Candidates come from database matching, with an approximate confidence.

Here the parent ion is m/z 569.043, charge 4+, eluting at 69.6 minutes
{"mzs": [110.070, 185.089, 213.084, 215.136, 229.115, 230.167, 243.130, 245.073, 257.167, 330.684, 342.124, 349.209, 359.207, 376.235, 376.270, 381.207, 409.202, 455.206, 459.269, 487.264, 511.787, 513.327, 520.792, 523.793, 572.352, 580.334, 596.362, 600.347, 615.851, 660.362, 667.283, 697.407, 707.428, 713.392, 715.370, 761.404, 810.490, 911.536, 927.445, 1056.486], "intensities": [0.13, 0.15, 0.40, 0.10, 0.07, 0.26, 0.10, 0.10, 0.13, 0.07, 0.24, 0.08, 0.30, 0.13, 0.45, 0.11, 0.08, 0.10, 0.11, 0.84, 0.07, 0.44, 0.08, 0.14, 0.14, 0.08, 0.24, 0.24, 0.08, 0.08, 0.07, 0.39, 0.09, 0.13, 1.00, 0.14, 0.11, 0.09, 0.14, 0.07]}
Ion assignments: {"376.27": "y1 +K(+229.16)", "513.33": "y2 +H", "257.17": "y2++", "660.36": "y3 +M(+15.99)", "330.68": "y3++", "761.40": "y4 +T", "381.21": "y4++", "359.21": "b1 +(+229.16)-E", "487.26": "b2 +Q", "600.35": "b3 +L", "715.37": "b4 +D", "927.45": "b6 +PD", "1056.49": "b7 +E", "596.36": "y3-CH4SO", "697.41": "y4-CH4SO", "349.21": "y4-CH4SO++", "810.49": "y5-CH4SO", "911.54": "y6-CH4SO", "459.27": "a2", "572.35": "a3", "185.09": "internal DP-CO", "213.08": "internal DP", "215.14": "internal TI", "229.12": "internal LD", "243.13": "internal EL", "245.07": "internal DE", "342.12": "internal PDE", "455.21": "internal PDEL", "110.07": "Imm-H", "230.17": "whole tag"}
Peptide call: (+229.16)-EQLDPDELETITM(+15.99)HK(+229.16) - almost certain
Modifications: a TMT 6/10/11-plex tag on the N-terminus, oxidation on M13 and a TMT 6/10/11-plex tag on K15 | Molecular formula: C92[13C]8H163N21[15N]2O34S | Calculated monoisotopic mass: 2272.1663 Da | Explained intensity: 88% | Bonds covered: 10 of 14 | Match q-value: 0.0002 | Taxon: Mus musculus | Order not shown by the fragments: P5-D6, L8-I11

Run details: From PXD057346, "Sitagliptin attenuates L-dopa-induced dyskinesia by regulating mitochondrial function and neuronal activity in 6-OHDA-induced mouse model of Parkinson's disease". Source organism: Mus musculus. Sample details: run type: fraction series; material: striatum; mixed conditions: vehicle + L-dopa and sitagliptin + L-dopa; fraction: fraction 05. Enzyme: trypsin. Fragmentation was carried out by HCD, with Orbitrap Exploris 240 as the instrument.